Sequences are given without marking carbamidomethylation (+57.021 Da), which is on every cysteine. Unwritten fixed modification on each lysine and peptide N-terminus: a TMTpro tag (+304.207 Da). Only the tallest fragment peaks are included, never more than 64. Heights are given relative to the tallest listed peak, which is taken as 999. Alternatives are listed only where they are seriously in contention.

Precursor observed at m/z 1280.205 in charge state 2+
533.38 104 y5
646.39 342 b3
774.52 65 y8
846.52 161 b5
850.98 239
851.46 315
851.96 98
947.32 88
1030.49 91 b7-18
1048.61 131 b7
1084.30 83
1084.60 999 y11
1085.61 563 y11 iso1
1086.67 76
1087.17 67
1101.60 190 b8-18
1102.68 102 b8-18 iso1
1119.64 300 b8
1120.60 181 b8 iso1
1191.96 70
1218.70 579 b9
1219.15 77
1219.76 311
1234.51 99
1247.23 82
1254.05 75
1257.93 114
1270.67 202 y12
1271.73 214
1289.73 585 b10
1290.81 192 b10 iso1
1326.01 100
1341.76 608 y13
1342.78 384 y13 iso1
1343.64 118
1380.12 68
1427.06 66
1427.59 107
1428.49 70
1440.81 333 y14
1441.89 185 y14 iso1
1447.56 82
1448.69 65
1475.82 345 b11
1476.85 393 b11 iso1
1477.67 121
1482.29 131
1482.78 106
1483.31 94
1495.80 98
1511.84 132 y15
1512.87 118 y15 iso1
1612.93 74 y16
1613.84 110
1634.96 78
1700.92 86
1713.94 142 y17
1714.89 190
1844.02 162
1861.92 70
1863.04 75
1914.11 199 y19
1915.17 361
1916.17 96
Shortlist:
* LIDAETTAVAWPNVAAVSITGR (confidence 90%)
PTMs: only the fixed ones
Chemical formula: C108[13C]7H188N28[15N]2O35
Calculated mass: 2558.4029 Da
Backbone bonds with an ion: 10 of 21
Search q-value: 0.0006
Order not fixed by the main ion series: L1-D3, A4-E5, P12-V14, A15-V17, S18-R22

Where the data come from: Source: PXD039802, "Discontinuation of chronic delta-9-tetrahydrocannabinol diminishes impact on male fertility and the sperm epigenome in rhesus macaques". The sample was obtained from Macaca mulatta. Adult male rhesus macaques consumed daily THC edibles with stepwise dose increases, then stopped THC; each animal served as its own control. Seminal fluid was sampled before THC, at moderate and heavy THC doses, and after discontinuation, and compared by TMT quantitative proteomics. Sample details: run type: fraction series; material: seminal fluid; mixed conditions: pre-THC, moderate THC, heavy THC and post-discontinuation samples plus pooled reference. Proteins were digested with trypsin. Measured on Orbitrap Fusion. Fragment tolerance: 0.5 m/z.